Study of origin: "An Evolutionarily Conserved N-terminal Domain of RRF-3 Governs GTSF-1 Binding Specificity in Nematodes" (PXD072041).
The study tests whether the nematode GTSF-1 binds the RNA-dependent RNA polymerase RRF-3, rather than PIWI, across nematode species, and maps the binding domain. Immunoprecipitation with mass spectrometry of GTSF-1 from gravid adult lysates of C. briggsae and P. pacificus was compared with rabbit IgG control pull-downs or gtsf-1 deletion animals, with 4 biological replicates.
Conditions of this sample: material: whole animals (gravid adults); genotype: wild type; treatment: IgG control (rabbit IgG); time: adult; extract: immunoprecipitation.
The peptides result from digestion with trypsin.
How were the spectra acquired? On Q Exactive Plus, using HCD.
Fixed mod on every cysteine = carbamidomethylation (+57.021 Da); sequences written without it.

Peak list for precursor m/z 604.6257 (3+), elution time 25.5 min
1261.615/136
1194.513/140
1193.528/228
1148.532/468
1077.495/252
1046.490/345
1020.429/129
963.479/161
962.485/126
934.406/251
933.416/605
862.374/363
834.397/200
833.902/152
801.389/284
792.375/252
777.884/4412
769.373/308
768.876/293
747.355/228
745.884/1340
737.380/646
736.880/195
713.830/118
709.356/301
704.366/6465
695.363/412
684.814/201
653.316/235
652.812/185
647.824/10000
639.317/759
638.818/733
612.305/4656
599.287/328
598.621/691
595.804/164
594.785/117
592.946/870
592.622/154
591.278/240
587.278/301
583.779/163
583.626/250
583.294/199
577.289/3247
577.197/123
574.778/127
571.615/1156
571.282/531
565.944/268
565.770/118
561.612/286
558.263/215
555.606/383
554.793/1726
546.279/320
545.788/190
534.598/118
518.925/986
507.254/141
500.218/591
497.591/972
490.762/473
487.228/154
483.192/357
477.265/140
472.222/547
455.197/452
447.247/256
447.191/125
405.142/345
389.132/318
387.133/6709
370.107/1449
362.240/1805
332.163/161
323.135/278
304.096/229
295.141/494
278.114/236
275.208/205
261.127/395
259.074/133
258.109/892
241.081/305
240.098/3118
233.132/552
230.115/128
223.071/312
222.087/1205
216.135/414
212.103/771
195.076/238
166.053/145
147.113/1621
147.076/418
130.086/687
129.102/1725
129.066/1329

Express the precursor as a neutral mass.
1810.855 Da, the result of (m/z minus 1.00728) times 3.

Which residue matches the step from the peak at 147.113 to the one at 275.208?
With a residue mass of 128.095, lysine (K) matches the gap of 128.095.

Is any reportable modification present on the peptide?
Yes. Modification entry: oxidation on M3.

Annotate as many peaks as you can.
147.113 -> y1 +K, 275.208 -> y2 +K, 362.240 -> y3 +S, 477.265 -> y4 +D, 737.380 -> y6 +PY, 447.247 -> y7^2 +R, 490.762 -> y8^2 +S, 554.793 -> y9^2 +Q, 612.305 -> y10^2 +D, 647.824 -> y11^2 +A, 704.366 -> y12^2 +L, 777.884 -> y13^2 +M[Oxidation], 518.925 -> y13^3, 561.612 -> y14^3 +Q, 258.109 -> b2 +EQ, 405.142 -> b3 +M[Oxidation], 129.102 -> y1-H2O, 130.086 -> y1-NH3, 545.788 -> y9-H2O^2, 546.279 -> y9-NH3^2, 638.818 -> y11-H2O^2, 639.317 -> y11-NH3^2, 695.363 -> y12-H2O^2, 745.884 -> y13-CH4SO^2, 768.876 -> y13-H2O^2, 769.373 -> y13-NH3^2, 240.098 -> b2-H2O, 241.081 -> b2-NH3, 387.133 -> b3-H2O, 500.218 -> b4-H2O, 230.115 -> a2, 583.294 -> prec-CH4SO^3, 598.621 -> prec-H2O^3, 216.135 -> SK internal, 233.132 -> M[Oxidation]L-CO internal, 261.127 -> M[Oxidation]L internal, 332.163 -> M[Oxidation]LA internal, 447.191 -> M[Oxidation]LAD internal, 487.228 -> DQSR internal, 591.278 -> PYDSK internal, 583.626 -> prec-CH4SO^3+i

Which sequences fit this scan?
EQM[Oxidation]LADQSRPYDSKK (almost certain)